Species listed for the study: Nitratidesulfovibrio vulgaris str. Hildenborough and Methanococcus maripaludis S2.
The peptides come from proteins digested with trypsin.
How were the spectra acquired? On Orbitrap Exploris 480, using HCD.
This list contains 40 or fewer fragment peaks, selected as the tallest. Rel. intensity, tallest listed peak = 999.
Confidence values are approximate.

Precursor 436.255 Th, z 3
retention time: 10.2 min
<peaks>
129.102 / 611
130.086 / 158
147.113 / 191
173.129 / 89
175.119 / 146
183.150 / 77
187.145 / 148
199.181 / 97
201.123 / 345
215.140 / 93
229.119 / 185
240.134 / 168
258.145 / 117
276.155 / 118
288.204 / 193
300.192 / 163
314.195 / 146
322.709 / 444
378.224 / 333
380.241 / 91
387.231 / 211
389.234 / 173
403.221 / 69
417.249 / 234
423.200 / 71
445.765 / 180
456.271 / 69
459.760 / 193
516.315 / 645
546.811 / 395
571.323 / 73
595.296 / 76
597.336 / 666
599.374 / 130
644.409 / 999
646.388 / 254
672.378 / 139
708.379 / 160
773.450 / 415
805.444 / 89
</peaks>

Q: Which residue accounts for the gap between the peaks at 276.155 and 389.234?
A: The step is 113.079; leucine or isoleucine (L/I) has residue mass 113.084 and matches it.

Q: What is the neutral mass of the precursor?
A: 1305.743 Da, i.e. (m/z − 1.00728) × 3.

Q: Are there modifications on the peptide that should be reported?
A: No modification to report.

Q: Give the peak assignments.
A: 597.336: y10 2+, 129.102: y1-H2O, 546.811: y9 2+, 459.760: b8 2+, 147.113: y1, 389.234: y3, 300.192: y5 2+, 708.379: b6, 130.086: y1-NH3, 187.145: a2, 599.374: y5, 276.155: y2, 258.145: y2-H2O, 215.140: b2, 805.444: b7, 571.323: b5, 403.221: b7 2+

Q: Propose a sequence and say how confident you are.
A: LTAERHPILEK - confident

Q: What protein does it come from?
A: Indolepyruvate oxidoreductase subunit IorA (iorA1, Q6M0F5, Methanococcus maripaludis), residues 201 to 211.

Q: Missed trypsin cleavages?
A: 1 (after R5).

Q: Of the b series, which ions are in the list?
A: b2, b5, b6, b7 and b8.

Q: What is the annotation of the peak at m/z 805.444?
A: m/z 805.444 is assigned as b7, that is, the first 7 residues (LTAERHP), charge 1+.